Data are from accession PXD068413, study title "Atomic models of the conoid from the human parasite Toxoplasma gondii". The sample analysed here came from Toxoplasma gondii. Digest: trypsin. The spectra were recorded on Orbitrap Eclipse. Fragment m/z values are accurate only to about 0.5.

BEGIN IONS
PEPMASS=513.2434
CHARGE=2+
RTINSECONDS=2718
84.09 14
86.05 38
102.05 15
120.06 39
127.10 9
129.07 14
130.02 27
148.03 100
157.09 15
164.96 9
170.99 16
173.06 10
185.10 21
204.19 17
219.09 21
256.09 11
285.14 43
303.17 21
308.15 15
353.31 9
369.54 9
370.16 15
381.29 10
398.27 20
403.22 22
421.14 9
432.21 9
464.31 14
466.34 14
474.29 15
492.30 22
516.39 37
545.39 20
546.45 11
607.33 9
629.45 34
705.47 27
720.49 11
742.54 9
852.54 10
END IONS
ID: IAGSYLDSAE
Probability: 99%
Modifications: none
Formula: C44H68N10O18
Matched intensity: 33%
Bond coverage: 6 of 9
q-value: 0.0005
Organism: Toxoplasma gondii
Assignments:
mz,ion
148.03,y1
130.02,y1-H2O
403.22,y4-H2O
492.30,b5
185.10,b2
219.09,y2
474.29,b5-H2O
157.09,a2
720.49,b7
421.14,y4